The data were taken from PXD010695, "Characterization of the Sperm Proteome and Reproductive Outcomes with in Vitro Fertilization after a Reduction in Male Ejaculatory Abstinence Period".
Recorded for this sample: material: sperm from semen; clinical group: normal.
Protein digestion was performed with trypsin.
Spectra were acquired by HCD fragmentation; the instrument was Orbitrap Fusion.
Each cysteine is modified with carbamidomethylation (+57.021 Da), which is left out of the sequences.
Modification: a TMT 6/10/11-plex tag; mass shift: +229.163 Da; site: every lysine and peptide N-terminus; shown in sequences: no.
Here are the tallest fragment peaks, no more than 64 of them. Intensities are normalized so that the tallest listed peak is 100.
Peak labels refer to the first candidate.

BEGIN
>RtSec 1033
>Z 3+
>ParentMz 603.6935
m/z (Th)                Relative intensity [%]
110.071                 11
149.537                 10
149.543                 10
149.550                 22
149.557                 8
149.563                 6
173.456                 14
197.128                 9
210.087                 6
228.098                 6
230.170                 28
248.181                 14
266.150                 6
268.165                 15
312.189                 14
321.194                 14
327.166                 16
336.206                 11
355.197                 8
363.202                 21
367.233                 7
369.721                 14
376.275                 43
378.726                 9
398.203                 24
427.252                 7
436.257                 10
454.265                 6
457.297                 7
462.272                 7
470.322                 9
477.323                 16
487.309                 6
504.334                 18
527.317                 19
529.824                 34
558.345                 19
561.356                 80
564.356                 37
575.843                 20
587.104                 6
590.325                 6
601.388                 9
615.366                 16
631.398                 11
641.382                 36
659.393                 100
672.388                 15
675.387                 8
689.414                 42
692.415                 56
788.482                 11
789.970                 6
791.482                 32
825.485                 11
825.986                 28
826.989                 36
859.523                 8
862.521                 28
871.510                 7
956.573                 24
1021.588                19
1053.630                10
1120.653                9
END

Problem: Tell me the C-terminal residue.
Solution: K (lysine).

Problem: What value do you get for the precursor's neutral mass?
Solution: 1808.059 Da, from (m/z − 1.00728) × 3.

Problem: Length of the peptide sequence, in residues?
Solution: It contains 13 residues.

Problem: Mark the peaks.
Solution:
| m/z | ion |
|---|---|
| 230.17 | whole tag |
| 266.15 | int PPA |
| 268.17 | int PAV |
| 363.20 | int PPPA |
| 376.28 | y1 |
| 457.30 | b2 |
| 462.27 | int PPPAV |
| 487.31 | y2-NH3 |
| 504.33 | y2 |
| 527.32 | y8^2+ |
| 558.35 | b3 |
| 561.36 | y3 |
| 575.84 | y9^2+ |
| 590.33 | int PPPAVQ |
| 631.40 | a4 |
| 641.38 | b4-H2O |
| 659.39 | b4 |
| 672.39 | y4-NH3 |
| 689.41 | y4 |
| 788.48 | y5 |
| 859.52 | y6 |
| 956.57 | y7 |
| 1021.59 | b8 |
| 1053.63 | y8 |
| 1120.65 | b9 |

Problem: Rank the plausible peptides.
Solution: {"VQTTPPPAVQGQK": 0.99}

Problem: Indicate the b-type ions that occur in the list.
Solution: b2, b3, b4, b8 and b9.